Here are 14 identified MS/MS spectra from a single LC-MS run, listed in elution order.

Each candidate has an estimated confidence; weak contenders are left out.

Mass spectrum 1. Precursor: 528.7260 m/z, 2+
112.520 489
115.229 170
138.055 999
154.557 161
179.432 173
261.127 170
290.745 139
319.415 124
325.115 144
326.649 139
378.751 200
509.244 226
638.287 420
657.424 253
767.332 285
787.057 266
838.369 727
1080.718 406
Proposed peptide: AM[Oxidation]AEEGNYR (0.99)
Precursor error: +3.1 ppm; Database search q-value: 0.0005; From protein: Treponemal membrane protein (TPE_0311, S5ZJS7)
Ions assigned: 838.369 = y7 | 638.287 = y5 | 767.332 = y6 | 509.244 = y4

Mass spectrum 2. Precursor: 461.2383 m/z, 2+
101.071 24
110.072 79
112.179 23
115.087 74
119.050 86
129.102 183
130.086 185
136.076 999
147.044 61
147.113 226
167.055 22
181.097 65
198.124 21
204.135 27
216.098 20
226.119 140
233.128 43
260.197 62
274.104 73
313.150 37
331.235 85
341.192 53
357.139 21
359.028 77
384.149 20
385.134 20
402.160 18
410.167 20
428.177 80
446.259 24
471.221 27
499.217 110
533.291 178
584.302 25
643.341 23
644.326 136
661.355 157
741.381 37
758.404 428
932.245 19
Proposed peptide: YPQSDALK (0.99)
Precursor error: +1.8 ppm; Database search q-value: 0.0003; From protein: DUF1565 domain-containing protein (TPE_2561, S6A218)
Ions assigned: 136.076 = imm Y | 758.404 = y7 | 147.113 = y1 | 130.086 = y1-NH3 | 129.102 = y1-H2O | 533.291 = y5 | 661.355 = y6 | 226.119 = int PQ | 644.326 = y6-NH3 | 499.217 = int PQSDA | 331.235 = y3 | 428.177 = int PQSD | 274.104 = int SDA | 260.197 = y2 | 233.128 = a2 | 741.381 = y7-NH3 | 313.150 = int PQS | 101.071 = imm Q | 446.259 = y4 | 643.341 = y6-H2O | 198.124 = int PQ-CO | 216.098 = int QS | 402.160 = int QSDA

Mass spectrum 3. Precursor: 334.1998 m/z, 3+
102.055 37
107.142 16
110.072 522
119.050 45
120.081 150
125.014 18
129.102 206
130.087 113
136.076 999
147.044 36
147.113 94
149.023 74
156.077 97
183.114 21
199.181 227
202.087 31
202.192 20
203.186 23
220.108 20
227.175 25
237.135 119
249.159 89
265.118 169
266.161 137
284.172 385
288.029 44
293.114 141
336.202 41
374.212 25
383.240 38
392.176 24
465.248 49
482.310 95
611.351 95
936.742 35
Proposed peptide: IIYEVVHK (0.99)
Precursor error: +2.2 ppm; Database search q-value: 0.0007; From protein: Tex protein (TPE_1888, S5ZP07)
Ions assigned: 136.076 = imm Y | 110.072 = imm H | 284.172 = y2 | 199.181 = a2 | 129.102 = y1-H2O | 265.118 = int YE-CO | 293.114 = int YE | 266.161 = y2-H2O | 237.135 = int VH | 130.087 = y1-NH3 | 611.351 = y5 | 482.310 = y4 | 147.113 = y1 | 465.248 = int EVVH | 336.202 = int VVH | 383.240 = y3 | 102.055 = imm E | 227.175 = b2

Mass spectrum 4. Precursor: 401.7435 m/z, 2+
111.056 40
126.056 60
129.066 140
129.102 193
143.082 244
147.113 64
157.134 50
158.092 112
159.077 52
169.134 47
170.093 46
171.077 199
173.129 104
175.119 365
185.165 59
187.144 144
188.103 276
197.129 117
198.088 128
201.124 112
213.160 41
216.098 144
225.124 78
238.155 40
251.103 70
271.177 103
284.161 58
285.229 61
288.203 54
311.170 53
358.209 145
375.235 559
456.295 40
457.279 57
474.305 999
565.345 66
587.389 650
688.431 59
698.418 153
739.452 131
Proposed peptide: NTLVSLR (0.99)
Precursor error: +2.0 ppm; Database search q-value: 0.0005; From protein: Zn-dependent protease (TPE_1903, S5ZP27)
Ions assigned: 474.305 = y4 | 587.389 = y5 | 375.235 = y3 | 175.119 = y1 | 188.103 = a2 | 358.209 = y3-NH3 | 216.098 = b2 | 198.088 = b2-H2O | 158.092 = y1-NH3 | 201.124 = int SL | 173.129 = int SL-CO | 271.177 = y2-NH3 | 688.431 = y6 | 185.165 = int LV-CO | 457.279 = y4-NH3 | 288.203 = y2 | 311.170 = b3-H2O | 213.160 = int LV | 456.295 = y4-H2O

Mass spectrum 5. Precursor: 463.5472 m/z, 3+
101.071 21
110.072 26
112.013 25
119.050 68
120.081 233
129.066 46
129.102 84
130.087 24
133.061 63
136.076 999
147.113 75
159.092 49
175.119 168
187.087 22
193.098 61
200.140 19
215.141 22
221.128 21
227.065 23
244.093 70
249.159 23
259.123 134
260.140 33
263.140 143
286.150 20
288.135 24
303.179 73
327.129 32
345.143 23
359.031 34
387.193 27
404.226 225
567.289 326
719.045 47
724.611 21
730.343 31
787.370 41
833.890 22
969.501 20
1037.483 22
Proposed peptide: DQTWAGYYTQR (0.99)
Precursor error: +2.9 ppm; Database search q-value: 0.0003; From protein: Peptidase M16 domain-containing protein (TPE_0593, S6A825)
Ions assigned: 136.076 = imm Y | 567.289 = y4 | 404.226 = y3 | 175.119 = y1 | 303.179 = y2 | 244.093 = b2 | 159.092 = imm W | 129.066 = int AG | 787.370 = y6 | 260.140 = int TW-CO | 327.129 = b3-H2O | 730.343 = y5 | 387.193 = y3-NH3 | 288.135 = int TW | 227.065 = b2-NH3 | 345.143 = b3 | 101.071 = imm Q | 286.150 = y2-NH3

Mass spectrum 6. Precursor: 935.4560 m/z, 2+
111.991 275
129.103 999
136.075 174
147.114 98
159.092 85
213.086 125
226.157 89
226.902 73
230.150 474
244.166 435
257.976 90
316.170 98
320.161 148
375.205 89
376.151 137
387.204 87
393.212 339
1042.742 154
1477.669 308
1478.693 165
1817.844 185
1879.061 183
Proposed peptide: TKYPDYTGSIDWAQPK (0.90)
Precursor error: +1.6 ppm; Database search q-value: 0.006; From protein: Lipoprotein (TPE_0614, S5ZSP2)
Ions assigned: 129.103 = y1-H2O | 230.150 = b2 | 244.166 = y2 | 393.212 = b3 | 1477.669 = y13 | 136.075 = imm Y | 376.151 = int YPD | 213.086 = int PD | 147.114 = y1 | 226.157 = y2-H2O | 375.205 = b3-H2O | 159.092 = imm W

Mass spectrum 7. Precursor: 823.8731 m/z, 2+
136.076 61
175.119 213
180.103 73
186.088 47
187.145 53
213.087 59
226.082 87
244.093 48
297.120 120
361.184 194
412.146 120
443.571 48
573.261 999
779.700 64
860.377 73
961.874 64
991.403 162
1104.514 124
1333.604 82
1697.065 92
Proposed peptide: ENADILMATDPDADR (0.99)
Precursor error: +3.8 ppm; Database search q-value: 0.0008; From protein: Phosphohexose mutase (TPE_2214, S6A1H9)
Ions assigned: 573.261 = y5 | 175.119 = y1 | 361.184 = y3 | 991.403 = y9 | 1104.514 = y10 | 412.146 = b4-H2O | 297.120 = b3-H2O | 226.082 = b2-H2O | 860.377 = y8 | 213.087 = int DP | 244.093 = b2 | 186.088 = int NA

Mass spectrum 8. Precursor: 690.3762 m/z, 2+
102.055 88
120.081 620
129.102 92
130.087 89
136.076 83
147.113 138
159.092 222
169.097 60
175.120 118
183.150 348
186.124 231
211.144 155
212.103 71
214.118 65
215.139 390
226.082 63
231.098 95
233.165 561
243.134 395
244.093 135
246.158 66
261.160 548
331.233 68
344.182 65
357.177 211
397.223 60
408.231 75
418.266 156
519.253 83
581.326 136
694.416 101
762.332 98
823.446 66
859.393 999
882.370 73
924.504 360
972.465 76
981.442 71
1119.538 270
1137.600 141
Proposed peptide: IENVTELYSAIK (0.99)
Precursor error: +2.5 ppm; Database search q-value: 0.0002; From protein: Transcription elongation factor GreA (greA, S5ZYJ4)
Ions assigned: 243.134 = b2 | 215.139 = a2 | 924.504 = y8 | 357.177 = b3 | 418.266 = y4 | 1137.600 = y10 | 147.113 = y1 | 581.326 = y5 | 694.416 = y6 | 129.102 = y1-H2O | 130.087 = y1-NH3 | 102.055 = imm E | 136.076 = imm Y | 331.233 = y3 | 823.446 = y7 | 344.182 = int TEL
Another precursor seems to contribute: FIFLPNESGEAR/2 at m/z 690.35, with 175.120 = y1 | 246.158 = y2 | 261.160 = b2 | 408.231 = b3 | 519.253 = y5 | 859.393 = y8 | 1119.538 = y10

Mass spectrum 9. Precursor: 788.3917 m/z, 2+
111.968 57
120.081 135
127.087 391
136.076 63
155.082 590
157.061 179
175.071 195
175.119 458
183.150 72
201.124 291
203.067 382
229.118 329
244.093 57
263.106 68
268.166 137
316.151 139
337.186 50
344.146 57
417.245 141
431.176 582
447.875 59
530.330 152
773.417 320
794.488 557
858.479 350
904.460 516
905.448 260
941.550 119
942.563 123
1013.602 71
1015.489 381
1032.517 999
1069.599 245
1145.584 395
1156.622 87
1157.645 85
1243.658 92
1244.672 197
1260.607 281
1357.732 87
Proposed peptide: SDLDIQMNEILER (0.99)
Precursor error: +5.0 ppm; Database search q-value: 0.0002; From protein: DNA-directed RNA polymerase subunit beta' (rpoC, S5ZS96)
Ions assigned: 1032.517 = y8 | 431.176 = b4 | 904.460 = y7 | 175.119 = y1 | 1145.584 = y9 | 203.067 = b2 | 1015.489 = y8-NH3 | 229.118 = int DL | 773.417 = y6 | 201.124 = int DL-CO | 175.071 = a2 | 530.330 = y4 | 417.245 = y3 | 316.151 = b3 | 244.093 = int NE | 344.146 = int DLD

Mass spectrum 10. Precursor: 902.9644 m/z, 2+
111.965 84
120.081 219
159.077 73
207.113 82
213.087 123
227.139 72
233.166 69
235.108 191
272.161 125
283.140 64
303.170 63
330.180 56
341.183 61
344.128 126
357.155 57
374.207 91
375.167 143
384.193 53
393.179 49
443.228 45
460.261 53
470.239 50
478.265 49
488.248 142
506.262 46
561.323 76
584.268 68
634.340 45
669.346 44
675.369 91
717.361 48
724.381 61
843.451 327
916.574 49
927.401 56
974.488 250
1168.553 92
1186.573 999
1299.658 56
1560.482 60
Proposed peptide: TGLSFLPDMPANTAELK (0.99)
Precursor error: +3.6 ppm; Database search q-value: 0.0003; From protein: Type IV pilus assembly PilZ (TPE_1488, S6A009)
Ions assigned: 1186.573 = y11 | 843.451 = y8 | 974.488 = y9 | 120.081 = imm F | 235.108 = int SF | 488.248 = b5-H2O | 344.128 = int PDM | 272.161 = b3 | 213.087 = int PD | 1168.553 = y11-H2O | 675.369 = y6 | 207.113 = int SF-CO | 561.323 = y5 | 159.077 = b2 | 584.268 = int PANTAE | 283.140 = int PAN | 341.183 = b4-H2O | 1299.658 = y12 | 478.265 = a5 | 506.262 = b5

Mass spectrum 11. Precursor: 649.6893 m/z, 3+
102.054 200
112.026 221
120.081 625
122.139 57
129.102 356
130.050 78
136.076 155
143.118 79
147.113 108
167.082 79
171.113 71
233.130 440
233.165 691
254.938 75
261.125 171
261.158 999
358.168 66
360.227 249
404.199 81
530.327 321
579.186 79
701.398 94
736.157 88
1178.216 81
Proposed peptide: LFVPYPSLEEEIGIVNK (0.90)
Precursor error: +3.1 ppm; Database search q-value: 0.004; From protein: ATPase (TPE_2647, S6A982)
Ions assigned: 261.158 = b2 | 233.165 = a2 | 120.081 = imm F | 233.130 = int PY-CO | 129.102 = y1-H2O | 530.327 = y5 | 360.227 = b3 | 102.054 = imm E | 261.125 = int PY | 136.076 = imm Y | 147.113 = y1 | 143.118 = int IG-CO | 171.113 = int IG

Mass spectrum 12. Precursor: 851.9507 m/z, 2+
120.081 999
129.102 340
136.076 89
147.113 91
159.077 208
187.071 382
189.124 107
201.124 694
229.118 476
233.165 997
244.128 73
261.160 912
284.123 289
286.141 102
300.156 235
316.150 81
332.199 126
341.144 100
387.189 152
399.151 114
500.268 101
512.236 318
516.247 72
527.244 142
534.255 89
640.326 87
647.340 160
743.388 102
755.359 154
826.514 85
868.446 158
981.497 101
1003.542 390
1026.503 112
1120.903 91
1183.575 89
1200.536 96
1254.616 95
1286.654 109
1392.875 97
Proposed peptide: LFASDLLKDPADIDIG (0.90)
Precursor error: +2.5 ppm; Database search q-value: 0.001; From protein: Uncharacterized protein (TPE_2503, S5ZX02)
Ions assigned: 120.081 = imm F | 233.165 = a2 | 261.160 = b2 | 201.124 = int DL-CO | 229.118 = int DL | 1003.542 = b9 | 187.071 = int AD | 512.236 = int PADID | 284.123 = int DPA | 300.156 = int ADI | 159.077 = int AS | 647.340 = b6 | 387.189 = int ASDL | 332.199 = b3 | 399.151 = int DPAD | 1286.654 = b12 | 189.124 = y2 | 286.141 = y3-H2O | 534.255 = b5 | 316.150 = int SDL | 244.128 = int KD | 516.247 = b5-H2O

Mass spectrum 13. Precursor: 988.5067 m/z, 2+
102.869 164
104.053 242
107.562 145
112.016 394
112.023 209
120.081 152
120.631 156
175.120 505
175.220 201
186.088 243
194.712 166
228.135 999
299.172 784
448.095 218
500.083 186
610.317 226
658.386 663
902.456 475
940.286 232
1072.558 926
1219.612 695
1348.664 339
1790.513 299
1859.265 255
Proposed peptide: INALDTEFGIEDLEAAVR (0.90)
Precursor error: +4.6 ppm; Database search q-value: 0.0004; From protein: Citrate lyase beta chain (TPE_1046, S5ZLT5)
Ions assigned: 228.135 = b2 | 1072.558 = y10 | 299.172 = b3 | 1219.612 = y11 | 658.386 = y6 | 175.120 = y1 | 902.456 = y8 | 1348.664 = y12 | 186.088 = int NA | 610.317 = y11^2 | 120.081 = imm F

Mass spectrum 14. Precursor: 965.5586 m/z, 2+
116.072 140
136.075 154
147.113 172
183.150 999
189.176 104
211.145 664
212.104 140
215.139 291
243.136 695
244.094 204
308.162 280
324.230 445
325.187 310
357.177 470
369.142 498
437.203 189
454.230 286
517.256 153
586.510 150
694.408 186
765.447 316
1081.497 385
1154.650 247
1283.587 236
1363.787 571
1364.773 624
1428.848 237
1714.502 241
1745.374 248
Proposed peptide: LENPIPILFQAGYLTLK (0.90)
Precursor error: +2.6 ppm; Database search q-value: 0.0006
Ions assigned: 243.136 = b2 | 1363.787 = y12 | 357.177 = b3 | 324.230 = int IPI | 765.447 = y7 | 325.187 = int NPI | 215.139 = a2 | 454.230 = b4 | 437.203 = b4-NH3 | 694.408 = y6 | 147.113 = y1 | 136.075 = imm Y

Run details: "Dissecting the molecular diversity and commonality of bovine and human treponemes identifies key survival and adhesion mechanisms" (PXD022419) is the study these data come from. Sample conditions: organism: Treponema pedis; material: cell pellet. Cleaved with trypsin. The spectra were recorded on Q Exactive.